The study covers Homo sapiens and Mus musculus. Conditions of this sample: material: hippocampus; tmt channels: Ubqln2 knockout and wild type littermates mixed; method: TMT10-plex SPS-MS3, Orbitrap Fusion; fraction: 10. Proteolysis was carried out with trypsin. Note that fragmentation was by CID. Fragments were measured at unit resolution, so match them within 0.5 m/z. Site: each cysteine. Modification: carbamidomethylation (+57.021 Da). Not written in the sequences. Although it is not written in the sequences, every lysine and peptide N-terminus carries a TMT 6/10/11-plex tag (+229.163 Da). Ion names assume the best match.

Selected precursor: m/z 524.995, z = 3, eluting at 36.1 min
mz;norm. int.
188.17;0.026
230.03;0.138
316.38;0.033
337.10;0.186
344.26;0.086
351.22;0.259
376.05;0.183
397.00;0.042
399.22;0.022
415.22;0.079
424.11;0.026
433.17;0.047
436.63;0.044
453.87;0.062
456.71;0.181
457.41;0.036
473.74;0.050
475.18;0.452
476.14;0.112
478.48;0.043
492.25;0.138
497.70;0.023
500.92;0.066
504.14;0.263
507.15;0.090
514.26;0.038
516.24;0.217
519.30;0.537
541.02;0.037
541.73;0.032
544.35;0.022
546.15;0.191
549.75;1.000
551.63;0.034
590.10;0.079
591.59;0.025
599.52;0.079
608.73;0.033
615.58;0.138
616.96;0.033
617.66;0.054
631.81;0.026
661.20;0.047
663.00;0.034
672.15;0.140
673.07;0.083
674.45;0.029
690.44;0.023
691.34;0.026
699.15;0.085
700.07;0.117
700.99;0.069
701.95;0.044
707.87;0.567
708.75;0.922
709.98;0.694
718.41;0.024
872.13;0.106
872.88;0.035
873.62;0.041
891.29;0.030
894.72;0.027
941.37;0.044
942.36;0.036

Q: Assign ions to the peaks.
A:
* 344.26 = b1
* 351.22 = b2(2+)
* 376.05 = y1
* 436.63 = y6(2+)
* 456.71 = b4(2+)
* 475.18 = y2
* 476.14 = y2+i
* 492.25 = b5(2+)
* 549.75 = b6(2+)
* 615.58 = y7(2+)
* 661.20 = y4
* 872.13 = y6

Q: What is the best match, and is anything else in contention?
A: NKPNADVK
Confidence in the match: 0.99
Also possible: nothing close